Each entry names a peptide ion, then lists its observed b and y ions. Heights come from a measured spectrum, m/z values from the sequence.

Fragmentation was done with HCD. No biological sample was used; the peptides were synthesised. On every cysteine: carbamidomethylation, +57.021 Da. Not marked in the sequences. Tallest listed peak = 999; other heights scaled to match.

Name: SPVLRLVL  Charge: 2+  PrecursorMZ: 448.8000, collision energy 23
132.102 230 = y1
185.092 330 = b2
231.170 80 = y2
277.176 30 = b5++
284.160 200 = b3
333.719 260 = b6++
356.758 80 = y6++
383.253 519 = b7++
397.245 50 = b4
405.284 999 = y7++
500.355 200 = y4
553.346 90 = b5
613.440 639 = y5
666.430 370 = b6
712.508 759 = y6
765.498 330 = b7
809.561 60 = y7

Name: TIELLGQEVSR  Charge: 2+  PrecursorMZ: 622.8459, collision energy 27
175.119 20 = y1
215.139 410 = b2
262.151 70 = y2
344.182 380 = b3
361.219 50 = y3
394.717 40 = y7++
451.259 10 = y8++
457.266 240 = b4
490.262 80 = y4
515.780 30 = y9++
570.350 40 = b5
618.321 90 = y5
675.342 999 = y6
788.426 519 = y7
884.472 10 = b8
901.510 310 = y8
1030.553 679 = y9

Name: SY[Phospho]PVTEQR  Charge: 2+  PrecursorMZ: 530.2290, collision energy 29
175.119 20 = y1
303.178 70 = y2
331.069 490 = b2
365.198 460 = y6++
428.122 20 = b3
432.220 40 = y3
486.713 30 = y7++
527.190 20 = b4
533.268 250 = y4
632.336 70 = y5
729.389 999 = y6